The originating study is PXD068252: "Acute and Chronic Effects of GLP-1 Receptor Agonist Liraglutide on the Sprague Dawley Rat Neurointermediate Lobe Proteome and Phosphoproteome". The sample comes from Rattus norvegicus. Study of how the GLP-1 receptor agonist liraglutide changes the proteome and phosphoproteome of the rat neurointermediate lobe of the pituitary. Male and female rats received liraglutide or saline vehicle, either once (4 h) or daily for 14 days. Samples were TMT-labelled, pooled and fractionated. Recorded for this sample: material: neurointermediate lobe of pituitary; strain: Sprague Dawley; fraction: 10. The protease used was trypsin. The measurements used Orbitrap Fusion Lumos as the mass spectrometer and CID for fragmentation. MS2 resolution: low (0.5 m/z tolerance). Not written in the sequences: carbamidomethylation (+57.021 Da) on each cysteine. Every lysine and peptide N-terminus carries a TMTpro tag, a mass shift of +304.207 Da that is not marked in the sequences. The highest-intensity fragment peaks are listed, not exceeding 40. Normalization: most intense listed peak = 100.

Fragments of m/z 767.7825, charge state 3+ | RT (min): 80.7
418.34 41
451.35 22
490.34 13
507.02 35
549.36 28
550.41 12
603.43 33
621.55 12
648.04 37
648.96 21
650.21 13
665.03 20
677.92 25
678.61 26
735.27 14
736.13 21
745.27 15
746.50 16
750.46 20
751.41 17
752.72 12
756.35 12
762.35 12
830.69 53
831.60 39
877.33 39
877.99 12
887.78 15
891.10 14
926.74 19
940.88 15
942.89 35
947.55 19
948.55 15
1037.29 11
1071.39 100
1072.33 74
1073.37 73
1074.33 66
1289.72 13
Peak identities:
451.35 → y1
507.02 → y3^2+
621.55 → y5^2+
677.92 → y6^2+
735.27 → y7^2+
877.33 → y10^2+
942.89 → y11^2+
418.34 → b1
549.36 → b2
947.55 → b6
1289.72 → b9
550.41 → b2 isotope
Proposed sequence: LMPVSDINDKEK
ID confidence: secure, 99%
Formula: C83[13C]21H176N18[15N]6O30S
Calculated monoisotopic mass: 2300.3232 Da
Share of listed intensity explained: 27%
Bonds covered: 7 of 11
Protein: Amidophosphoribosyltransferase (Ppat, P35433)
Protein positions: 211-222
Taxon: Rattus norvegicus
Precursor neutral mass: 2300.326 Da